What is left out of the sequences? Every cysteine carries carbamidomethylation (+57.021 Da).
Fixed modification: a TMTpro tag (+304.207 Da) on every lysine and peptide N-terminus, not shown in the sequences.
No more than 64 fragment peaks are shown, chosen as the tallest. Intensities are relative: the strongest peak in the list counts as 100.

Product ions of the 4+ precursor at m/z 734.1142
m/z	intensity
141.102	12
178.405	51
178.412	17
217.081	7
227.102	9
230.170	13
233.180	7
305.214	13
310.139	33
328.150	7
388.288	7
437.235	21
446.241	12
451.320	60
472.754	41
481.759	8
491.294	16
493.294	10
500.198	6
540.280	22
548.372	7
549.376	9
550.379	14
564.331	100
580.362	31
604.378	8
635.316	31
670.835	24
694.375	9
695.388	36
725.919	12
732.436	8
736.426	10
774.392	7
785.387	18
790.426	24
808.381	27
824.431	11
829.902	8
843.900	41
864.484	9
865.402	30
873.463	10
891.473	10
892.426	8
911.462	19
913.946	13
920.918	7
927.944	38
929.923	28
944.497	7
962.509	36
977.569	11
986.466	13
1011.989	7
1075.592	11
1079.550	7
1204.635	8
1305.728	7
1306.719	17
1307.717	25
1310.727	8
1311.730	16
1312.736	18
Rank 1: no reliable match
Observed mass: 2932.428 Da

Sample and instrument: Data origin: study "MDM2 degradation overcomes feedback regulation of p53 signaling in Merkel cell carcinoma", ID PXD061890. Organism(s): Homo sapiens. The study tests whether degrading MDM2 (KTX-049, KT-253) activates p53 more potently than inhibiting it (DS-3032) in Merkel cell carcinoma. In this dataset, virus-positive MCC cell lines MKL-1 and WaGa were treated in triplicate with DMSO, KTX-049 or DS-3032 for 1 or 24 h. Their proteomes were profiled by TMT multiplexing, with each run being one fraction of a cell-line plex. Cleavage enzyme: trypsin. MS/MS on Orbitrap Fusion Lumos, fragmentation by HCD.